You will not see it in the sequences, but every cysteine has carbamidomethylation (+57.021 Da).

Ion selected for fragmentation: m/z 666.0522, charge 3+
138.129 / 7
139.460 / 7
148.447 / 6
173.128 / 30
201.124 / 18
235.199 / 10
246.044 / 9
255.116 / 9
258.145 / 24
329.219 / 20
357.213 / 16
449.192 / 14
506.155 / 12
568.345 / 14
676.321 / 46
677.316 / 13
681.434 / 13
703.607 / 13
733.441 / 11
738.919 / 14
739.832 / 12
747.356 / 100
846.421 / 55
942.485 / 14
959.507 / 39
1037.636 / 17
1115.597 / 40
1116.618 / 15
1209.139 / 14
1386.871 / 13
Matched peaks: 449.192 [y3]; 676.321 [y5]; 747.356 [y6]; 846.421 [y7]; 959.507 [y8]; 1115.597 [y10]; 201.124 [b2]; 258.145 [b3]; 357.213 [b4]; 1037.636 [b12]; 942.485 [y8-NH3]; 173.128 [a2]; 329.219 [a4]
Sequences that fit:
#1 SIGVIGLGAIGVLVANICNR 90%
Mods: only the fixed ones
Chemical formula: C87H154N26O25S
Precursor mass error: +2.4 ppm
Bonds covered: 9 of 19
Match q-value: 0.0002
Source protein: D-3-phosphoglycerate dehydrogenase (pdxB, B0MCE6)
Position in protein: 137-156
Species: Anaerostipes caccae
Order taken from the database: S1-I2, I5-I10, G11-V12, N16-I17, C18-R20

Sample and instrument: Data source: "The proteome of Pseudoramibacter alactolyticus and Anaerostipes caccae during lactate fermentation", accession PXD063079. Organisms in this study: Anaerostipes caccae and Pseudoramibacter alactolyticus. Recorded for this sample: material: cells; time: mid-exponential phase. The sample was digested using trypsin. Data were collected with HCD fragmentation on Q Exactive.